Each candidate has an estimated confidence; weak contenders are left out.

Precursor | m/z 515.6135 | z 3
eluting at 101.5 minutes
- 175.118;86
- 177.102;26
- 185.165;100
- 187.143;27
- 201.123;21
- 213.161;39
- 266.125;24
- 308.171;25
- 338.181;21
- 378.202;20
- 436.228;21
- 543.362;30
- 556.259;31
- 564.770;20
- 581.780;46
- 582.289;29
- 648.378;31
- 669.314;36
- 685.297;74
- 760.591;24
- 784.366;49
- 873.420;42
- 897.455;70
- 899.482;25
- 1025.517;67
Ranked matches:
1. IVGLHQLVESMYR, probability 0.99
Elemental formula: C69H113N19O19S | Monoisotopic mass: 1543.8181 Da | Mass error: +0.4 ppm | Explained intensity: 69% | Cleavages seen: 9 of 12 | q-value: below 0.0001 | From protein: GTPase (Rmet_0294, Q1LRP6) | Location: 509-521 | Observed mass: 1543.819 Da | Order not fixed by the main ion series: I1-V2, G3-L4, S10-M11
Annotated peaks: [(175.12, "y1"), (185.17, "a2"), (213.16, "b2"), (266.13, "internal HQ"), (308.17, "internal GLH"), (338.18, "y2"), (436.23, "internal GLHQ"), (556.26, "y4"), (581.78, "y9++"), (648.38, "b6"), (685.30, "y5"), (784.37, "y6"), (897.46, "y7"), (1025.52, "y8")]

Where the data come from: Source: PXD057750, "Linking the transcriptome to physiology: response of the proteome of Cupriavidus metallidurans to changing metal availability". This sample is of Cupriavidus metallidurans CH34 origin. Sample details: medium: Tris-buffered mineral salt medium with sodium gluconate. Digestion: trypsin. Setup: Orbitrap Exploris 480, HCD.